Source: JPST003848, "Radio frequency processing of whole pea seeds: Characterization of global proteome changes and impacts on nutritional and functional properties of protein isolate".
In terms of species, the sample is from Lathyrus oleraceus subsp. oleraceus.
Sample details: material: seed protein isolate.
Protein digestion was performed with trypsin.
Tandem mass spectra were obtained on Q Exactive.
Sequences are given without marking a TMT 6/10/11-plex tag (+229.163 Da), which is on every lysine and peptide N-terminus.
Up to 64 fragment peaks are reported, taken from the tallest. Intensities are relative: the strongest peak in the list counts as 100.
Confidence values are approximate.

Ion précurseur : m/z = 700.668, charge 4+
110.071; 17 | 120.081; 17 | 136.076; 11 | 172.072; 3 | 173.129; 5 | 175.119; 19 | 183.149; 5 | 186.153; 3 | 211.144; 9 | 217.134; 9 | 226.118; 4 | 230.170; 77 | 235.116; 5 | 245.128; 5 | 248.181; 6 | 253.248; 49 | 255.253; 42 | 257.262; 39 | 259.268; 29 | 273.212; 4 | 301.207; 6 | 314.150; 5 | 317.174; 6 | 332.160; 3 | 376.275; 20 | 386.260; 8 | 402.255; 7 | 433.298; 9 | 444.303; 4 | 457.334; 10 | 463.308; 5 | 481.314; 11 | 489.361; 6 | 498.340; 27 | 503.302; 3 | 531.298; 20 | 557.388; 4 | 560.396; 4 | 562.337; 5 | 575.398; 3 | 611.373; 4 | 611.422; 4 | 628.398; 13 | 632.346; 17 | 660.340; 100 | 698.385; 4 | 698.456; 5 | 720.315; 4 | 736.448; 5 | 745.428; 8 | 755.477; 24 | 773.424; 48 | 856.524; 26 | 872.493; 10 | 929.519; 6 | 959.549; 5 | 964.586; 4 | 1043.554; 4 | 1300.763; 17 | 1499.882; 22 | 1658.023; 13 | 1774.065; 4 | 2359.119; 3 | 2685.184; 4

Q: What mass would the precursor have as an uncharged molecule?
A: The calculation (m/z − 1.00728) × 4 returns 2798.643 Da.

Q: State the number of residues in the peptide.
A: Residues: 22.

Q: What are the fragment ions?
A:
m/z 175.119: y1
m/z 498.340: y4
m/z 611.422: y5
m/z 698.456: y6
m/z 755.477: y7
m/z 856.524: y8
m/z 1300.763: y12
m/z 1658.023: y13
m/z 964.586: y16^2
m/z 301.207: b1
m/z 402.255: b2
m/z 531.298: b3
m/z 660.340: b4
m/z 773.424: b5
m/z 872.493: b6
m/z 929.519: b7
m/z 1043.554: b8
m/z 1499.882: b10
m/z 481.314: y4-NH3
m/z 273.212: a1
m/z 503.302: a3
m/z 632.346: a4
m/z 745.428: a5
m/z 172.072: int(GN)
m/z 183.149: int(LP-CO)
m/z 211.144: int(LP)
m/z 217.134: int(PF-CO)
m/z 245.128: int(PF)
m/z 314.150: int(PFS-H2O)
m/z 332.160: int(PFS)
m/z 457.334: int(VK)
m/z 628.398: int(GNVK)
m/z 120.081: Imm-F
m/z 230.170: tag ion

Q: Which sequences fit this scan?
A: ATEEIVGNVKPFSITGSLPLIR
How sure: 99%

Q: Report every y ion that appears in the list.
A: y1, y4, y5, y6, y7, y8, y12, y13 and y16.

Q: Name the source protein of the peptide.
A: Acetylornithine deacetylase (KIW84_025080, A0A9D4YHB1, Pisum sativum), residues 369 to 390.

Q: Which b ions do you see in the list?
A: b1, b2, b3, b4, b5, b6, b7, b8 and b10.